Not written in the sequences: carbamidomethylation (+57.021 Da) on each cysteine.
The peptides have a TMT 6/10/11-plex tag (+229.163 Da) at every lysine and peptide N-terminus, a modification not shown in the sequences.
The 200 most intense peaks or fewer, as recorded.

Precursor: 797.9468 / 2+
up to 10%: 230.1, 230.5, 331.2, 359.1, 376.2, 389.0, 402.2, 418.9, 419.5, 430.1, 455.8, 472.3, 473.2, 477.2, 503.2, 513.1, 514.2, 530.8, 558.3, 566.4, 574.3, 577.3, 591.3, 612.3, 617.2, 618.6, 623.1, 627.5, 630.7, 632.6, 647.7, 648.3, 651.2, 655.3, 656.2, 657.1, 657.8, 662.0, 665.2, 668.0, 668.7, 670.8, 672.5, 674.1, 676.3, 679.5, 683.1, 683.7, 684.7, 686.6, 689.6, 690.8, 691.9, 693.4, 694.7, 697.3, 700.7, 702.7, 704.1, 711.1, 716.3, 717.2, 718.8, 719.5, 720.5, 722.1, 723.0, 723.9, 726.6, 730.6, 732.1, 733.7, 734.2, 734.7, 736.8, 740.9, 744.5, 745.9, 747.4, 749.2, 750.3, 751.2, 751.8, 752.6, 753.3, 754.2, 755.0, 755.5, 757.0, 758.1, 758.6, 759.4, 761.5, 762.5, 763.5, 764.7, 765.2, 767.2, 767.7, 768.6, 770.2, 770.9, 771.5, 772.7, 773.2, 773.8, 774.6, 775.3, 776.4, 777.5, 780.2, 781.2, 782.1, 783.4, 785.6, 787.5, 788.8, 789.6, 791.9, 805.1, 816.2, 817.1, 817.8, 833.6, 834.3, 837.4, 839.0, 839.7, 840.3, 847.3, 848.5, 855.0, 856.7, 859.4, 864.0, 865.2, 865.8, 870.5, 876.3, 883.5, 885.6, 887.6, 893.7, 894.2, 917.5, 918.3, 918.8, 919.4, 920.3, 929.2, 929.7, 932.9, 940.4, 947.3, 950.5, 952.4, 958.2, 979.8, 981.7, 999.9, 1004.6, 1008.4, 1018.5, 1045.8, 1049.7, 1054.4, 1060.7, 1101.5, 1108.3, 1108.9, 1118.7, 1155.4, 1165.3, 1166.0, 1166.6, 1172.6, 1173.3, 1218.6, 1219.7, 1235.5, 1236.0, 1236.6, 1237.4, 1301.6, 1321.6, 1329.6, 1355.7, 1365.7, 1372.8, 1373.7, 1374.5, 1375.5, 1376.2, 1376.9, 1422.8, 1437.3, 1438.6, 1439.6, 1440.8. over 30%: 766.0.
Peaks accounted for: y5 761.5, y6 848.5, parent-18^2+ 788.8, y5 isotope 762.5
Peptide call: EAM[+15.9949]VASLGNTK (90%)
Mods: oxidation on M3
Chemical formula: C62[13C]8H121N15[15N]2O22S
Calculated mass: 1593.8802 Da
Mass error: -0.7 ppm
Intensity explained: 5%
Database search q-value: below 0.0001
Organism: Mus musculus
Observed mass: 1593.879 Da
Residues whose order the peaks leave open: E1-A5, L7-K11

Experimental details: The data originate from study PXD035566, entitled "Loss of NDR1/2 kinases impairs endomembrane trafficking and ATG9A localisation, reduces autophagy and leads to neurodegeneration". Biological source: Mus musculus. Experimental condition: strain: C57BL/6J background; material: hippocampus; time: postnatal day 20; extract: total proteome (phospho-enrichment flow-through), high-pH reversed-phase fraction; tmt mix: 5 control and 5 Ndr1/2 double knockout hippocampi; fraction: high-pH fraction 4. Proteolysis was carried out with trypsin. The fragmentation method was CID, and the measurements were made on Orbitrap Eclipse. Fragment m/z values are accurate only to about 0.5.